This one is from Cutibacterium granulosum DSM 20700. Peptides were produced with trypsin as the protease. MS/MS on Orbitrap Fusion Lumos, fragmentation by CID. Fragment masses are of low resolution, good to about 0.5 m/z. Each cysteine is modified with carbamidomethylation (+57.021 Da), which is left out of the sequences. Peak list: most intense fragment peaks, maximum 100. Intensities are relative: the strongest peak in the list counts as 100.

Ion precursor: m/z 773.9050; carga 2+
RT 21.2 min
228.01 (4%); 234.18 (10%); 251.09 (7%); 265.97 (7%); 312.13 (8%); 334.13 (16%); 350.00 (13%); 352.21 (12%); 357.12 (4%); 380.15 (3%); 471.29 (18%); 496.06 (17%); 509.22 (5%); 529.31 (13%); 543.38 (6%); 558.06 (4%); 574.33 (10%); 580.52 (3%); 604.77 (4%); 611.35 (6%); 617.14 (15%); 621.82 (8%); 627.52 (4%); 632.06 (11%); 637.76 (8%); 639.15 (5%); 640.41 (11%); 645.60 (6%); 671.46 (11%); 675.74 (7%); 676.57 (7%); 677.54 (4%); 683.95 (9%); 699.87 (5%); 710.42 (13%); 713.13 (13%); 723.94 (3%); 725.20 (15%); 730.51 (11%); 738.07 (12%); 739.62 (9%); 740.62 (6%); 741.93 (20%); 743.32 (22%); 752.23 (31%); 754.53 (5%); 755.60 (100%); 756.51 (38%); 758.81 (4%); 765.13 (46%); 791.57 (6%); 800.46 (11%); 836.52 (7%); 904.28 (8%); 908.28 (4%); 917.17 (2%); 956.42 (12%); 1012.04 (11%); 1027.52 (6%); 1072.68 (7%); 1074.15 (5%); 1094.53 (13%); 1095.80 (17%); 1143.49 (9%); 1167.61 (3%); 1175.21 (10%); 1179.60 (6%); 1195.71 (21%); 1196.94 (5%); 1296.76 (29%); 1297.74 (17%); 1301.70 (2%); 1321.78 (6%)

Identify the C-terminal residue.
Residue: arginine (R).

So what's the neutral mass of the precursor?
The m/z less the proton mass (1.00728), all multiplied by 2, is 1545.795 Da.

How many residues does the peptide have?
14 amino acid residues.

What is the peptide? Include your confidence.
IHTTYQQTVAATGR - high, 99%

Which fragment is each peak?
y_6 = 574.33; y_10 = 1094.53; y_11 = 1195.71; y_12 = 1296.76; b_2 = 251.09; b_3 = 352.21; b_9 = 1072.68; b_10 = 1143.49; b_3-H2O = 334.13; b_8-NH3 = 956.42; p-H2O++ = 765.13

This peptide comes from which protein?
DNA polymerase I (polA, U1FAR7), residues 614 to 627.

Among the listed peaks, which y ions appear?
y6, y10, y11 and y12.

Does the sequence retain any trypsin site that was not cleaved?
None.

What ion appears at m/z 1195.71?
m/z 1195.71 is due to y_11, that is, the last 11 residues (TYQQTVAATGR), charge 1+.